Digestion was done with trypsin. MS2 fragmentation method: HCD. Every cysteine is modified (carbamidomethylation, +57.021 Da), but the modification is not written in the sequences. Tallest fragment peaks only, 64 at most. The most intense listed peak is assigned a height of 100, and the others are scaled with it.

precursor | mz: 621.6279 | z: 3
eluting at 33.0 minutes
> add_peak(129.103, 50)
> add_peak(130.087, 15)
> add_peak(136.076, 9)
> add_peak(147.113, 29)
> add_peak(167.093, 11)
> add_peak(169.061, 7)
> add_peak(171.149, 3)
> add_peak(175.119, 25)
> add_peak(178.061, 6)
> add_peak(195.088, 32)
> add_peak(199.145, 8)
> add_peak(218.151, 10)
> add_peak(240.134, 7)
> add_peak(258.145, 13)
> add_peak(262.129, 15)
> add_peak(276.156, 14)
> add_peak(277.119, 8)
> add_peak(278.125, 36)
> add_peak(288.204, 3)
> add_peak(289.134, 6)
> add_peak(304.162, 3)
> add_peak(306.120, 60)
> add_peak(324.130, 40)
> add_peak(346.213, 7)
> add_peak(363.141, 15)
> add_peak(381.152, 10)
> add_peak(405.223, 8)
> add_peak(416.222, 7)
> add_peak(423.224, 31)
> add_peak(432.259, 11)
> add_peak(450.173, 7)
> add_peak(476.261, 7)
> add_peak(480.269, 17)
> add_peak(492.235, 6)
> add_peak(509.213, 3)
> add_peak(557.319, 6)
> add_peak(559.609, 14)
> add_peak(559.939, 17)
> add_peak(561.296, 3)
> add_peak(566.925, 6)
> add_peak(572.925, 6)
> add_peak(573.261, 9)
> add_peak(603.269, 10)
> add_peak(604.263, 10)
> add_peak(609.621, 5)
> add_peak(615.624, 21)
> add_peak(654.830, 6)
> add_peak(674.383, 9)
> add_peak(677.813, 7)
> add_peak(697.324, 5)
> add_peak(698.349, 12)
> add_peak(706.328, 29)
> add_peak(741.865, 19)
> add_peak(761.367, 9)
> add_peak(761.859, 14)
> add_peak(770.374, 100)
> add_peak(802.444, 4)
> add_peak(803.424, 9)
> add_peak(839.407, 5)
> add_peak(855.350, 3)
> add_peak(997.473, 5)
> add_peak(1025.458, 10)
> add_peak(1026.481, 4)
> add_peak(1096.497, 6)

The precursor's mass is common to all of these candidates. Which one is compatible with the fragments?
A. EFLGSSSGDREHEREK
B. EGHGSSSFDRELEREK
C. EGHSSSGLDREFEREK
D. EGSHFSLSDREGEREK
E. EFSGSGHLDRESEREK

B. Matches among the b and y ions: 6 for A, 13 for B, 6 for C, 4 for D and 5 for E.

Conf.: firm
Peak annotations: y13++ 770.374, b3-H2O 306.120, y1-H2O 129.103, b3 324.130, int GH 195.088, y1 147.113, parent-H2O+++ 615.624, y12++ 741.865, y7++ 480.269, y14+++ M+1 559.939, y1-NH3 130.087, b4-H2O 363.141, y2 276.156, y14+++ 559.609, y13-NH3++ 761.859, y2-H2O 258.145, y11++ 698.349, y3 432.259, int GH-CO 167.093, b4 381.152, y5 674.383, y6 803.424, y13-H2O++ 761.367, b5-H2O 450.173, b2-H2O 169.061, y10++ 654.830, y4 561.296